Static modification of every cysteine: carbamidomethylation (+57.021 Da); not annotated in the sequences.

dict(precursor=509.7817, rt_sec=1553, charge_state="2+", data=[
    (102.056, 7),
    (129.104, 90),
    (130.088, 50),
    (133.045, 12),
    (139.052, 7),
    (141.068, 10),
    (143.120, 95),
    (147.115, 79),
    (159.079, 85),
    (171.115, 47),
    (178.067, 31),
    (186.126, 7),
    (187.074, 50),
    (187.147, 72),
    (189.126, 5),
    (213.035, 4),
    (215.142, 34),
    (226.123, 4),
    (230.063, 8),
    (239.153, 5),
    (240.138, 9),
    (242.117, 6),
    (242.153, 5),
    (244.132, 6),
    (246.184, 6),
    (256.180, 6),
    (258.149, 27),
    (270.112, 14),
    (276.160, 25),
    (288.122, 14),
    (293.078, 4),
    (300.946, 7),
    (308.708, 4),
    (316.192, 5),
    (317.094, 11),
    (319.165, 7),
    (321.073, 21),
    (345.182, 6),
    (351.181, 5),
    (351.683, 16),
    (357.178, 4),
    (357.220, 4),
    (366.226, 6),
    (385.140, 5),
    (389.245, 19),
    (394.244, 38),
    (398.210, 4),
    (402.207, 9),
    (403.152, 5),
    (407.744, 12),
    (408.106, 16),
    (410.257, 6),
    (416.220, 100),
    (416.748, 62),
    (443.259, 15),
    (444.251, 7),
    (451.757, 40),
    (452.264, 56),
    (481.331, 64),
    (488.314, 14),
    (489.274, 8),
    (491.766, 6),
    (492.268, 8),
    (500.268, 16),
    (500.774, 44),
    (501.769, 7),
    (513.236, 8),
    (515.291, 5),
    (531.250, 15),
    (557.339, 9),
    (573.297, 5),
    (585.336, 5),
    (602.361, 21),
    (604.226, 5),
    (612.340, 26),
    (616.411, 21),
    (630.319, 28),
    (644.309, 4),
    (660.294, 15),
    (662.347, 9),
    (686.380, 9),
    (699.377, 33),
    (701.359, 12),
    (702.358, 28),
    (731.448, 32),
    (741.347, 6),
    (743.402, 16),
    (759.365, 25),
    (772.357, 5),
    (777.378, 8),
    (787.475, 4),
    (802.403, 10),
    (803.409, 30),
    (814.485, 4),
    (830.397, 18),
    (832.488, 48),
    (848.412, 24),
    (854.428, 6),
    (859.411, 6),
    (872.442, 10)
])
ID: DATDKVIEK [0.99]
Monoisotopic mass: 1017.5342 Da
Error: +14.3 ppm
Share of listed intensity explained: 43%
Bond coverage: 8 of 8
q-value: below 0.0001
Taxon: Carnobacterium divergens
Precursor neutral mass: 1017.549 Da
Explained peaks:
129.104  y1-H2O+
159.079  a2+
147.115  y1+
416.748  y7++
452.264  y8++
187.074  b2+
130.088  y1-NH3+
832.488  y7+
500.774  prec-H2O++
630.319  b6+
258.149  y2-H2O+
276.160  y2+
616.411  y5+
389.245  y3+
743.402  b7+
531.250  b5+
443.259  y8-H2O++
270.112  b3-H2O+
488.314  y4+
288.122  b3+
407.744  y7-H2O++
872.442  b8+
513.236  b5-H2O+
444.251  TDKV internal
102.056  imm. E
366.226  y6++
345.182  TDK internal
385.140  b4-H2O+
403.152  b4+
357.220  y6-H2O++
308.708  y5++
814.485  y7-H2O+
Further peaks fit a co-eluting peptide: CCSPVPGDK, 2+, precursor 510.23. Ions: y3+ 319.165, b2+ 321.073, b3+ 408.106, y4+ 416.220, y5+ 515.291, b5+ 604.226, y6+ 612.340, y7+ 699.377, y8+ 859.411

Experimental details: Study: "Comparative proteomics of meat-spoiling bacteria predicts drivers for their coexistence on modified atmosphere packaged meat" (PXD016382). Sample details: material: bacterial cells; medium: meat simulation medium; time: exponential growth phase. Digested with trypsin. Spectra were acquired by HCD fragmentation; the instrument was Q Exactive HF-X.